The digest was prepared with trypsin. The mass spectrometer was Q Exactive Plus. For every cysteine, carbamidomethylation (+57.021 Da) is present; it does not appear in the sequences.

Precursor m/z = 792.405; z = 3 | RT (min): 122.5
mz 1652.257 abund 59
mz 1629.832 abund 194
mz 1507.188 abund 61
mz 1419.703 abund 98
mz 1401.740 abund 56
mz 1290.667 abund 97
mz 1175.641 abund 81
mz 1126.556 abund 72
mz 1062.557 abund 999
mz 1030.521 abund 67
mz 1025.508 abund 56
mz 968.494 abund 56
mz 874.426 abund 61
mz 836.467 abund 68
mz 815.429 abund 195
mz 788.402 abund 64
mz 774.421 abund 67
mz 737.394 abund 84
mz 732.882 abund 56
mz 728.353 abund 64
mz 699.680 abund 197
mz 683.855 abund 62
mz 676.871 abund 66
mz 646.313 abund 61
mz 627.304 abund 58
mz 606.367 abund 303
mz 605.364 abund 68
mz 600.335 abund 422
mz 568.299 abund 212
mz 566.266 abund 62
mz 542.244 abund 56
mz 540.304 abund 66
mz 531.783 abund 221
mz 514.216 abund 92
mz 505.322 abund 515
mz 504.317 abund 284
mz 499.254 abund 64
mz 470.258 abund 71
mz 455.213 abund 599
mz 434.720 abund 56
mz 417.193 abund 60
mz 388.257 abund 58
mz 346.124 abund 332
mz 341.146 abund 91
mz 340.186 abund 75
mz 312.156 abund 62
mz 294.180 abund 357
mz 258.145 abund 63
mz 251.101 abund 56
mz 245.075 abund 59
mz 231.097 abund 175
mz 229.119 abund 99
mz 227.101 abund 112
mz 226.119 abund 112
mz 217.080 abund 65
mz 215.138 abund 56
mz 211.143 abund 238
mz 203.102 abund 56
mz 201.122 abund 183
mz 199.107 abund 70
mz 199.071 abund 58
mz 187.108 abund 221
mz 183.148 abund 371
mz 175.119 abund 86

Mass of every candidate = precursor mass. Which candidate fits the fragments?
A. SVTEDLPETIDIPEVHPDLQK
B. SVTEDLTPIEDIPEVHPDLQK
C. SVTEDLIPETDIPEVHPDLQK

B fits best. b and y ions that find a matching peak: 10 for A, 13 for B and 10 for C.

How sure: high, 99%
Interpreted peaks:
b2	187.108
y2-17	258.145
internal-PIE	340.186
internal-TED	346.124
y3	388.257
b4	417.193
internal-PIED	455.213
b5-18	514.216
y9(2+)	531.783
internal-PIEDI	568.299
y5	600.335
b6-18	627.304
b7-18	728.353
y6	737.394
y14(2+)	815.429
y7	836.467
y9	1062.557
y10	1175.641
y11	1290.667
y12	1419.703
y14	1629.832